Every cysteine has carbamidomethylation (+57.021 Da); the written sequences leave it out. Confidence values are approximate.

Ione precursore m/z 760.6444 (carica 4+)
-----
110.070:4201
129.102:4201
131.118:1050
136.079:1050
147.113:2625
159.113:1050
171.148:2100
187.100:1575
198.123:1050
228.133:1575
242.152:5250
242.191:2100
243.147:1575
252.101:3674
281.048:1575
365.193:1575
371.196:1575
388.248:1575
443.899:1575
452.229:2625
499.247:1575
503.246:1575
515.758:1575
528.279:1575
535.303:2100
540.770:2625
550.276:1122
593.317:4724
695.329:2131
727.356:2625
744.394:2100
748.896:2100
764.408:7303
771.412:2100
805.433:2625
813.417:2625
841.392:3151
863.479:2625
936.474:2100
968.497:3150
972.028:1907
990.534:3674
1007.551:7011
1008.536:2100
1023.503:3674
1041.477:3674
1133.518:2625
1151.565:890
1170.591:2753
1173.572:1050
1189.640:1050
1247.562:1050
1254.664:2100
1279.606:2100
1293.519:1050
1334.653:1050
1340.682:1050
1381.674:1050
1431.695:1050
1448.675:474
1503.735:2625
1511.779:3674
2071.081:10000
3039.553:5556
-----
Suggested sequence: HNISFQNKEGVIKPNYYGSVTQSSTLK, probable
PTMs: none; Molecular formula: C135H211N37O43; Explained intensity: 39%; Bond coverage: 11 of 26; Observed mass: 3038.548 Da; Residues whose order the peaks leave open: H1-I3, F5-Q6, E9-Y16, G18-S19, T21-Q22, S23-L26
Peak identities: 2071.081 (y19); 764.408 (y7); 1007.551 (y10); 3039.553 (p); 110.070 (H immonium); 129.102 (y1-H2O); 841.392 (b7); 1170.591 (y11); 147.113 (y1); 452.229 (b4); 540.770 (b9-H2O(2+)); 727.356 (b6); 863.479 (y8); 535.303 (y5); 365.193 (b3); 1381.674 (b25-H2O(2+))

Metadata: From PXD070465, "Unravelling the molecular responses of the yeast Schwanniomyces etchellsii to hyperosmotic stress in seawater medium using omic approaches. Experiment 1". Conditions of this sample: organism: Schwanniomyces etchellsii; strain: CECT 11406; material: yeast cells. Proteins were digested with trypsin. Data acquired on TripleTOF 6600+.